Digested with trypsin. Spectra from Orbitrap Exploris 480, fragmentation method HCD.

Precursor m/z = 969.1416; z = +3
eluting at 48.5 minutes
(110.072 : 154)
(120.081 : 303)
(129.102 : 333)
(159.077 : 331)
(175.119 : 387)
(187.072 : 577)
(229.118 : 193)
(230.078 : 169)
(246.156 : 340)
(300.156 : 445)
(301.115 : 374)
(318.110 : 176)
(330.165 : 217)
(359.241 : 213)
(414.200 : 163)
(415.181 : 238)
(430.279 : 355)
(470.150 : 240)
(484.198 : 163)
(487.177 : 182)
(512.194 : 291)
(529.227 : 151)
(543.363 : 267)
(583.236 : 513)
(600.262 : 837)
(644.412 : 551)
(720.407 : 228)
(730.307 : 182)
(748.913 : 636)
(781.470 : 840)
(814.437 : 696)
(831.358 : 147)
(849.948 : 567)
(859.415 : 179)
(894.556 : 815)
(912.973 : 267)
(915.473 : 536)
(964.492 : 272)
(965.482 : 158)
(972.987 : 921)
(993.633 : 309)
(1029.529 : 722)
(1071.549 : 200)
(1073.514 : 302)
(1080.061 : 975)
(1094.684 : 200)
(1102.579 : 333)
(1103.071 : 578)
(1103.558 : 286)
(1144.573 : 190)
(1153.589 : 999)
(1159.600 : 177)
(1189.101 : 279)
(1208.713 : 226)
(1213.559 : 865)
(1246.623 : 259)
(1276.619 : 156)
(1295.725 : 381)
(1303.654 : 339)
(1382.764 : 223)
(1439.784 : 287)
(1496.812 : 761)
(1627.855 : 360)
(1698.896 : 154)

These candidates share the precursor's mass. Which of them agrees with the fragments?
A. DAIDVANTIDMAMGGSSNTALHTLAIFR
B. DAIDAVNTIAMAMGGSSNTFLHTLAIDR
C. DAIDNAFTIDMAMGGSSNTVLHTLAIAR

C; DAIDNAFTIDMAMGGSSNTVLHTLAIAR. Per candidate, the matched b and y ions number 5 for A, 5 for B and 33 for C.

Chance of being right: 99%
Peak assignments:
y1: 175.119
y2: 246.156
y3: 359.241
y4: 430.279
y5: 543.363
y6: 644.412
y7: 781.470
y8: 894.556
y9: 993.633
y10: 1094.684
y11: 1208.713
y12: 1295.725
y13: 1382.764
y14: 1439.784
y14++: 720.407
y15: 1496.812
y15++: 748.913
y16: 1627.855
y16++: 814.437
y17: 1698.896
y17++: 849.948
y18++: 915.473
y19++: 972.987
y20++: 1029.529
y21++: 1080.061
y22++: 1153.589
y23++: 1189.101
y25++: 1303.654
b2: 187.072
b3: 300.156
b4: 415.181
b5: 529.227
b6: 600.262
y21-NH3++: 1071.549
y22-H2O++: 1144.573
b5-NH3: 512.194
b6-NH3: 583.236
b7-NH3: 730.307
b8-NH3: 831.358
a2: 159.077
int ID: 229.118
int DN: 230.078
int DNA: 301.115
int DMA: 318.110
int TID: 330.165
int AIDN: 414.200
Imm-H: 110.072
Imm-F: 120.081